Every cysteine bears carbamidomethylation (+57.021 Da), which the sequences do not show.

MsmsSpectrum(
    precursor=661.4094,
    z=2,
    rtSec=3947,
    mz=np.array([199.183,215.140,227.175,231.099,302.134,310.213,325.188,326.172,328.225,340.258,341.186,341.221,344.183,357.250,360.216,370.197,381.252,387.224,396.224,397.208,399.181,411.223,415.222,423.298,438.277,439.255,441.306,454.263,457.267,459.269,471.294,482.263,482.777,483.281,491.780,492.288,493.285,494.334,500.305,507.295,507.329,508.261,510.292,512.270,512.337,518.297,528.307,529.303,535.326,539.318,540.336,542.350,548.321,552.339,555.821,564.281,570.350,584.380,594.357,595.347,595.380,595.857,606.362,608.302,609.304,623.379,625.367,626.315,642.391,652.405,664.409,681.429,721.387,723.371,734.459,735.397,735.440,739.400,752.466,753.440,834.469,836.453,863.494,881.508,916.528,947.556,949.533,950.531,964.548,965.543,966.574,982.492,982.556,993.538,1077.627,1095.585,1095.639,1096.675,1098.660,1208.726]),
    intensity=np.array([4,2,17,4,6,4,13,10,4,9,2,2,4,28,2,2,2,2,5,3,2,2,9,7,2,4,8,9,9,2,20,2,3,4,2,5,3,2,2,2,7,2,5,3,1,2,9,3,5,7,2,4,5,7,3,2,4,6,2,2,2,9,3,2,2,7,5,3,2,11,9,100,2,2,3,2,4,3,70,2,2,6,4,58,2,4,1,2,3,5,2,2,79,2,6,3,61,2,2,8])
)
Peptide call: ILLTEAPLNPIK, probability 99%
PTMs: none
Theoretical neutral mass: 1320.8017 Da
Precursor mass error: +1.9 ppm
Share of listed intensity explained: 82%
Neutral mass: 1320.804 Da
Ion assignments: a2 (199.183) | internal LT (215.140) | b2 (227.175) | internal TE (231.099) | internal TEA (302.134) | internal LLT-18 (310.213) | internal PLN (325.188) | internal LTE-18 (326.172) | internal LLT (328.225) | b3 (340.258) | y6^2 (341.221) | internal LTE (344.183) | y3 (357.250) | internal APLN (396.224) | internal EAPL (411.223) | internal LTEA (415.222) | b4-18 (423.298) | b4 (441.306) | y4-17 (454.263) | internal LLTE (457.267) | y4 (471.294) | y9-18^2 (482.777) | y9-18^2 isotope (483.281) | y9^2 (491.780) | internal PLNPI (535.326) | y10-18^2 (539.318) | y10^2 (548.321) | b5-18 (552.339) | b5 (570.350) | y5 (584.380) | y11-18^2 (595.857) | b6-18 (623.379) | precursor-18^2 (652.405) | y6-17 (664.409) | y6 (681.429) | y7-17 (735.440) | y7 (752.466) | y8-18 (863.494) | y8 (881.508) | b9-18 (947.556) | y9-18 (964.548) | y9 (982.556) | y10-18 (1077.627) | y10 (1095.639) | y11 (1208.726)

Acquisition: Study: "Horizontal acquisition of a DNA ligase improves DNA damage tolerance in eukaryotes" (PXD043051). Derived from Adineta vaga. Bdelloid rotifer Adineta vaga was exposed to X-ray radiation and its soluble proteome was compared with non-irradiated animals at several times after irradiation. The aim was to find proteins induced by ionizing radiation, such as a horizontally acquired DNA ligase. Sample conditions: material: whole animal soluble protein extract. Protein digestion was performed with trypsin. Instrument: timsTOF Pro.